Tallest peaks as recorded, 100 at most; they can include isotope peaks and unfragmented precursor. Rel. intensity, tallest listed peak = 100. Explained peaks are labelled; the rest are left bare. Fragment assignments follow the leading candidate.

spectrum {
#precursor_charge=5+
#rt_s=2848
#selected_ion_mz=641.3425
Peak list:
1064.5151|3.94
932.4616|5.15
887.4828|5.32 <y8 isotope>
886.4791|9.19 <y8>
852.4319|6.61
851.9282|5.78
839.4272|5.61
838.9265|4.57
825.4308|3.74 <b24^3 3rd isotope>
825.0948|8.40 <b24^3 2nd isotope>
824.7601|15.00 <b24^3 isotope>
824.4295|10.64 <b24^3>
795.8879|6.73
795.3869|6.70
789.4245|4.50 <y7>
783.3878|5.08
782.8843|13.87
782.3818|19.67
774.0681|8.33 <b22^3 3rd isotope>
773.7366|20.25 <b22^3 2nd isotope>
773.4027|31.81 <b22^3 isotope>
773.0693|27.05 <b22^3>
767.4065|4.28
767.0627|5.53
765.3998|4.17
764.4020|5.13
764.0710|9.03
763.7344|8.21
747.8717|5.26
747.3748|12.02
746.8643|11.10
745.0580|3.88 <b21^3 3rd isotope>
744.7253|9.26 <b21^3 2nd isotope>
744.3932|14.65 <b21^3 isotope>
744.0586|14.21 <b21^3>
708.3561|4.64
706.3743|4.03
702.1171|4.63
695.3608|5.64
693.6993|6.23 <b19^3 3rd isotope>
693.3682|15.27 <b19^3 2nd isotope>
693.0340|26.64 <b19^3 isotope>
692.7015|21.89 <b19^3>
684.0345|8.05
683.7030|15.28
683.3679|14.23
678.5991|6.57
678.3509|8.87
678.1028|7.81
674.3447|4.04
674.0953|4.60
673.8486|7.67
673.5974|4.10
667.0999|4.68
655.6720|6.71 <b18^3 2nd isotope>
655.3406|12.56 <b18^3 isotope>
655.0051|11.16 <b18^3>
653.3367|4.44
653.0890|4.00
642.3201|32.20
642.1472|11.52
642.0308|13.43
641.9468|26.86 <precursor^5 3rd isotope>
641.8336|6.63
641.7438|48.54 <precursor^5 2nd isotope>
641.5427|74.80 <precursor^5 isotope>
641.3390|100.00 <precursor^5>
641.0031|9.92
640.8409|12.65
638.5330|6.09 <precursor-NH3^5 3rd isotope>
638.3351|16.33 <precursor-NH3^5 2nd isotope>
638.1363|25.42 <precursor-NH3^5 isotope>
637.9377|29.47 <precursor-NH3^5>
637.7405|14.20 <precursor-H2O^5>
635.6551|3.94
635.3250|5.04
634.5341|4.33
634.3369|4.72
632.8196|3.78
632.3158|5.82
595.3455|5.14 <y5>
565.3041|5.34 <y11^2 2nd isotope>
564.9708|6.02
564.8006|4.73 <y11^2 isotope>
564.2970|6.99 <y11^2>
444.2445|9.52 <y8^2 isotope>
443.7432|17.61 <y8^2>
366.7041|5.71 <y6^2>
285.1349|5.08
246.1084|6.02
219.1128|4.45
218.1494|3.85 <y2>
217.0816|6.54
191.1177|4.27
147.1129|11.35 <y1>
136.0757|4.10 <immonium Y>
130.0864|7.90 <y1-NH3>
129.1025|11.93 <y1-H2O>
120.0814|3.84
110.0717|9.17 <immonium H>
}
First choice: LRPTRTSSESIYSRPGSSIPGSPGHTIYAK (confidence 0.90)
Molecular formula: C139H224N42O45 | Theoretical neutral mass: 3201.6531 Da | Precursor mass error: +7.2 ppm | Share of listed intensity explained: 64% | Backbone bonds with an ion: 9 of 29 | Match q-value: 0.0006 | Residues whose order the peaks leave open: L1-S18, P20-G21, T26-Y28

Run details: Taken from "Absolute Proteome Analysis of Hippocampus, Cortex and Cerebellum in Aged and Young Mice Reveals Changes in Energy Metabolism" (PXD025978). The analysed material came from Mus musculus. The sample: strain: C57BL/10J; extract: SDS lysate, MED FASP LysC and trypsin digest. Protease for the digest: trypsin. Spectra from Q Exactive HF, fragmentation method HCD.